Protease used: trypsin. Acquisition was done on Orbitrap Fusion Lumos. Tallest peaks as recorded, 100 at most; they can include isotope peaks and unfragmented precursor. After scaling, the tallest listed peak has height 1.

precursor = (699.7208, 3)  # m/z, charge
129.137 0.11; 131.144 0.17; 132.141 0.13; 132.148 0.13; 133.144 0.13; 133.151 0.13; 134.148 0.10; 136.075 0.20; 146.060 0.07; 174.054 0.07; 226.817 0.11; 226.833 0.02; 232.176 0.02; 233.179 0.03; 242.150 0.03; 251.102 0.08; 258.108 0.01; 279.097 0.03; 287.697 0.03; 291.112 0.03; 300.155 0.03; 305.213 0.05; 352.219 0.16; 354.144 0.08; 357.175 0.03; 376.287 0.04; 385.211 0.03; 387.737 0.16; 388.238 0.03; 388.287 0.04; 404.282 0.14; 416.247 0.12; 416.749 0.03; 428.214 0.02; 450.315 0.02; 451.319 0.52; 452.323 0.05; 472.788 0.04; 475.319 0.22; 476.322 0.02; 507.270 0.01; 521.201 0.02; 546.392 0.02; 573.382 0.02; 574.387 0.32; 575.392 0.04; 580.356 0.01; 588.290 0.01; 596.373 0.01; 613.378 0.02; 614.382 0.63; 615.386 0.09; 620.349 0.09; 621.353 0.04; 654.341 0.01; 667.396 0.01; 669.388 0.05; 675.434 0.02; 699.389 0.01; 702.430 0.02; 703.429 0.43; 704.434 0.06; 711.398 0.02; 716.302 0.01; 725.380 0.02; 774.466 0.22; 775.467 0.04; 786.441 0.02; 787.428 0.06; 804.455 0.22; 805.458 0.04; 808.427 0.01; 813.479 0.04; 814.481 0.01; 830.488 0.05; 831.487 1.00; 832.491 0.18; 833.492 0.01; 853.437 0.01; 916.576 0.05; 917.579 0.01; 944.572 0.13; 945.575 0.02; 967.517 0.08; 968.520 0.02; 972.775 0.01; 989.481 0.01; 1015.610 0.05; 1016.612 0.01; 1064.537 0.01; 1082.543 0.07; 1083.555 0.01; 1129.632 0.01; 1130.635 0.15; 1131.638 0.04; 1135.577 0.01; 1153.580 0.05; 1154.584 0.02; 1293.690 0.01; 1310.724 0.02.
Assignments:
ion	m/z
y1	451.319
y2	614.382
y3	804.455
y4	967.517
y5	1082.543
y6	1153.580
b1	404.282
b2	475.319
b3	574.387
b4	703.429
b5	774.466
b6	831.487
b7	944.572
b8	1015.610
b9	1130.635
b10	1293.690
y2-H2O	596.373
y3-H2O	786.441
y3-NH3	787.428
y5-H2O	1064.537
y6-H2O	1135.577
b6-H2O	813.479
a1	376.287
a3	546.392
a4	675.434
a7	916.576
internal-AGI	242.150
internal-DY-CO	251.102
internal-EAG	258.108
internal-DY	279.097
internal-AVE	300.155
internal-YW[Trp->Kynurenin]	354.144
internal-VEAG	357.175
imm Y	136.075
intact tag	305.213
reporter	129.137
reporter	131.144
reporter	132.141
reporter	132.148
reporter	133.144
reporter	133.151
reporter	134.148
y1 isotope	452.323
b2 isotope	476.322
b3 isotope	575.392
y2 isotope	615.386
b4 isotope	704.434
b5 isotope	775.467
y3 isotope	805.458
b6-H2O isotope	814.481
b6 isotope	832.491
b6 2nd isotope	833.492
a7 isotope	917.579
b7 isotope	945.575
y4 isotope	968.520
b8 isotope	1016.612
y5 isotope	1083.555
b9 isotope	1131.638
y6 isotope	1154.584
Possible identities:
  [TMTpro]-VAVEAGIADYW[Trp->Kynurenin]YK[TMTpro] (90%)
Modified residues: a TMTpro tag on the N-terminus, oxidation to kynurenine on W11 and a TMTpro tag on K13 | Elemental formula: C86[13C]14H151N17[15N]4O27 | Precursor mass error: -1.6 ppm | Intensity explained: 81% | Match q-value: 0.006 | Measured neutral mass: 2096.141 Da | Residues the ladder does not order: none